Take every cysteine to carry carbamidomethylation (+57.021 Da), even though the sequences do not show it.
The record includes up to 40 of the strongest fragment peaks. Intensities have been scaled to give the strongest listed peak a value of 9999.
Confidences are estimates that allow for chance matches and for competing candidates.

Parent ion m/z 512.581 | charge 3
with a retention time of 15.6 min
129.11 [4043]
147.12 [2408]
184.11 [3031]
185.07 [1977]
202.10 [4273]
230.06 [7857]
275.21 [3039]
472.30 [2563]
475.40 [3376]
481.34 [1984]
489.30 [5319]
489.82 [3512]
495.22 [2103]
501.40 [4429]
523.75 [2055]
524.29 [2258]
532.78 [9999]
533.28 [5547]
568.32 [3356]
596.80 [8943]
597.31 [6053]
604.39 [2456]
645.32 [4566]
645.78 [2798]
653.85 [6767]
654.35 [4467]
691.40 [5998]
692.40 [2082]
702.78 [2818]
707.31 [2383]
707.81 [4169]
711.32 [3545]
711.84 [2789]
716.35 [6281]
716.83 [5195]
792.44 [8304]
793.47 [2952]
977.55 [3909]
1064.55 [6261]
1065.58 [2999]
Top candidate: NDNGASGQTSESIKK (99%)
Mods: none | Molecular formula: C60H102N20O27 | Intensity explained: 62% | Backbone bonds with an ion: 12 of 14 | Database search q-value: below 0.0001 | Protein: SAFB-like transcription modulator (SLTM, Q9NWH9) | Position in protein: 528-542 | Precursor neutral mass: 1534.721 Da | Order taken from the database: G7-Q8, S12-I13
Assignments:
y1-H2O	129.11
y1	147.12
a2	202.10
b2	230.06
y2	275.21
b5	472.30
y4	475.40
y9²⁺	489.30
y10-H2O²⁺	523.75
y10²⁺	532.78
y11²⁺	568.32
y12²⁺	596.80
y5	604.39
y13²⁺	653.85
y6	691.40
y6 iso1	692.40
y14-NH3²⁺ or y14-H2O²⁺	702.78
y14²⁺	711.32
y7	792.44
y7 iso1	793.47
y9	977.55
y10	1064.55
y10 iso1	1065.58

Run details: Taxon: Homo sapiens. Enzymatic digestion was performed using trypsin. For these measurements the instrument was Orbitrap Fusion Lumos and fragmentation was done by HCD. Fragment m/z values are accurate only to about 0.5.